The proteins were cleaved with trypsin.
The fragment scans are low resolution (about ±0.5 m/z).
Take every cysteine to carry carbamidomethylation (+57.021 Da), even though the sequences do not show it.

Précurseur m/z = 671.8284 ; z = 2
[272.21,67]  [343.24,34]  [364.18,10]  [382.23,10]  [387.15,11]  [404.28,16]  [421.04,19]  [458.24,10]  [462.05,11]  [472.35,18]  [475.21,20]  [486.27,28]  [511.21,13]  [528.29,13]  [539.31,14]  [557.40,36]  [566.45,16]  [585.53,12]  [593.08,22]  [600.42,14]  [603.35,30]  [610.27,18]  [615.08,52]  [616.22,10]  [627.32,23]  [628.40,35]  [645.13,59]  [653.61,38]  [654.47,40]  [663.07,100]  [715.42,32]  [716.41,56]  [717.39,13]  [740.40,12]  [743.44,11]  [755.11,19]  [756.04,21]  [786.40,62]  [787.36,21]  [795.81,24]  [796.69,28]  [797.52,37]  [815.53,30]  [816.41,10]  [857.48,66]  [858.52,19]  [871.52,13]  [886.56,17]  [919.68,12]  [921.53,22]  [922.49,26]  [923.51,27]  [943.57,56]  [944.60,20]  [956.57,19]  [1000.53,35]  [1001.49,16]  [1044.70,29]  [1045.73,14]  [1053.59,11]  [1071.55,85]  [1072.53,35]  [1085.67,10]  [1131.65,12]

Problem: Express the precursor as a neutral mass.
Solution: 1341.642 Da, found by subtracting 1.00728 from the m/z and multiplying the difference by 2.

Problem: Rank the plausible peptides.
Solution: SAVEVAADQEAPR - 99%

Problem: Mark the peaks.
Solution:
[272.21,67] [y(2)]  [343.24,34] [y(3)]  [364.18,10] [?]  [382.23,10] [?]  [387.15,11] [b(4)]  [404.28,16] [?]  [421.04,19] [?]  [458.24,10] [a(5)]  [462.05,11] [?]  [472.35,18] [y(4)]  [475.21,20] [?]  [486.27,28] [b(5)]  [511.21,13] [?]  [528.29,13] [?]  [539.31,14] [b(6)-H2O]  [557.40,36] [b(6)]  [566.45,16] [?]  [585.53,12] [?]  [593.08,22] [y(11)++]  [600.42,14] [y(5)]  [603.35,30] [?]  [610.27,18] [?]  [615.08,52] [?]  [616.22,10] [?]  [627.32,23] [?]  [628.40,35] [b(7)]  [645.13,59] [?]  [653.61,38] [?]  [654.47,40] [?]  [663.07,100] [precursor-H2O++]  [715.42,32] [y(6)]  [716.41,56] [?]  [717.39,13] [?]  [740.40,12] [?]  [743.44,11] [b(8)]  [755.11,19] [?]  [756.04,21] [?]  [786.40,62] [y(7)]  [787.36,21] [y(7) iso1]  [795.81,24] [?]  [796.69,28] [?]  [797.52,37] [?]  [815.53,30] [?]  [816.41,10] [?]  [857.48,66] [y(8)]  [858.52,19] [y(8) iso1]  [871.52,13] [b(9)]  [886.56,17] [?]  [919.68,12] [?]  [921.53,22] [?]  [922.49,26] [?]  [923.51,27] [?]  [943.57,56] [?]  [944.60,20] [?]  [956.57,19] [y(9)]  [1000.53,35] [b(10)]  [1001.49,16] [b(10) iso1]  [1044.70,29] [?]  [1045.73,14] [?]  [1053.59,11] [b(11)-H2O]  [1071.55,85] [b(11)]  [1072.53,35] [b(11) iso1]  [1085.67,10] [y(10)]  [1131.65,12] [?]